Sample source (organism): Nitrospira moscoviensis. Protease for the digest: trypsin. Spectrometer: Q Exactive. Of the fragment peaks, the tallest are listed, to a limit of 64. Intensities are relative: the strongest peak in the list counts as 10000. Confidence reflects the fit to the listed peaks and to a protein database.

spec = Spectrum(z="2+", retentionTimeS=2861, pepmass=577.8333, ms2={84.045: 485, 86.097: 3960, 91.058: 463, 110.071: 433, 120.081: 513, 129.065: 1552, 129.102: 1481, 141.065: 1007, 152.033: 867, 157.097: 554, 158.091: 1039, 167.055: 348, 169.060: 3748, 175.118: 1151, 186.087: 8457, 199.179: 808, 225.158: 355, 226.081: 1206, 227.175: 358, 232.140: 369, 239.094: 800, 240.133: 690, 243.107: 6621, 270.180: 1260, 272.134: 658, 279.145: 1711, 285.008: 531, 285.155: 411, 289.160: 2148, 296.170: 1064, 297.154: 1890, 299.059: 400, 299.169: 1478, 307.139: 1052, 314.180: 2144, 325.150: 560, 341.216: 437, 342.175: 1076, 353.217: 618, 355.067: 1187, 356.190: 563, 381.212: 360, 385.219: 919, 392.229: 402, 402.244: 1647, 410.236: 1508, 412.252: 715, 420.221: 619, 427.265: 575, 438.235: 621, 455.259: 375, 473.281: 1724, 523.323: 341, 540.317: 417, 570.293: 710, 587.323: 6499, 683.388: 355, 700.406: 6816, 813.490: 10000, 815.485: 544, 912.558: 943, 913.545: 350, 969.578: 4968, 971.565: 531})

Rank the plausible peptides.
GQGVLINAIGGR
Reliability: 99%

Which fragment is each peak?
y1+ (175.12), y2+ (232.14), y3+ (289.16), y4+ (402.24), y5+ (473.28), y6+ (587.32), y7+ (700.41), y8+ (813.49), y9+ (912.56), y10+ (969.58), b2+ (186.09), b3+ (243.11), b4+ (342.18), b5+ (455.26), y3-NH3+ (272.13), y4-NH3+ (385.22), y6-NH3+ (570.29), b2-NH3+ (169.06), b3-NH3+ (226.08), b4-NH3+ (325.15), b5-NH3+ (438.24), a2+ (158.09), a4+ (314.18), a5+ (427.27), GV-CO internal (129.10), GV internal (157.10), LI-CO internal (199.18), LI internal (227.18), GVL internal (270.18), QGV internal (285.16), INA internal (299.17), LIN internal (341.22), NAIG internal (356.19), LINA internal (412.25), imm(Q-NH3) (84.05), imm(L/I) (86.10)

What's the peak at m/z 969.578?
It is y10+ at m/z 969.578: the last 10 residues (GVLINAIGGR), charge 1+.

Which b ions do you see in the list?
b2, b3, b4 and b5.